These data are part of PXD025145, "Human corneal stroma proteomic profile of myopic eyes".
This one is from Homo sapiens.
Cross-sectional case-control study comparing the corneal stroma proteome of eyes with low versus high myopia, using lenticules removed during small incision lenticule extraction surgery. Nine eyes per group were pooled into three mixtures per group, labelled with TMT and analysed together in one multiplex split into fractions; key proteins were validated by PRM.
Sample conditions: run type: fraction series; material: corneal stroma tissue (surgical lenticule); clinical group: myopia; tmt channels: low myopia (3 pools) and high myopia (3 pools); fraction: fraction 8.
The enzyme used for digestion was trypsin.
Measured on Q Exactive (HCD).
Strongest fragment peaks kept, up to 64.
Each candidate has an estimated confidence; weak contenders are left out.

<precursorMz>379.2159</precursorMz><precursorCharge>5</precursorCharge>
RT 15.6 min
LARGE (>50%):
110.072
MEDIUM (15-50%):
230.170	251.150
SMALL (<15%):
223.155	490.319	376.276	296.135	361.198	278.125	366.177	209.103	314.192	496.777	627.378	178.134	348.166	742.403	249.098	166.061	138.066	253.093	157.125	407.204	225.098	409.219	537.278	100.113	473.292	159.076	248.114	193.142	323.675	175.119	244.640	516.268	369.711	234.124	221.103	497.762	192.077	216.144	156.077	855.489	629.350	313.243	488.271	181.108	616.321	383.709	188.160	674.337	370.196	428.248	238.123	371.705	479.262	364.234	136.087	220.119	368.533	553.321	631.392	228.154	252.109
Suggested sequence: ISAHLQHLHLDHNK(tmt) (confident, 99%)
Modified residues: a TMT 6/10/11-plex tag on K14
Calculated mass: 1891.0380 Da
Share of listed intensity explained: 76%
Bond coverage: 8 of 13
Source protein: Keratocan (KERA, O60938)
Position in protein: 280-293
Protein's organism: Homo sapiens
Stretches of unproven order: I1-H4, L5-H7
Marked peaks:
| m/z | ion |
|---|---|
| 110.07 | imm(H) |
| 230.17 | intact tag |
| 251.15 | internal-HL |
| 223.16 | internal-HL-CO |
| 490.32 | y2 |
| 376.28 | y1 |
| 296.14 | internal-SAH |
| 278.13 | internal-SAH-H2O |
| 366.18 | internal-HLD |
| 209.10 | internal-AH |
| 314.19 | y3^2 |
| 496.78 | y6^2 |
| 627.38 | y3 |
| 742.40 | y4 |
| 253.09 | internal-DH |
| 225.10 | internal-DH-CO |
| 409.22 | b4 |
| 473.29 | y2-NH3 |
| 159.08 | internal-SA |
| 516.27 | internal-HLQH |
| 855.49 | y5 |
| 181.11 | internal-AH-CO |
| 428.25 | y5^2 |
| 371.71 | y4^2 |
| 479.26 | internal-LHLD |
| 364.23 | internal-LHL |
| 553.32 | y7^2 |
| 252.11 | internal-HN |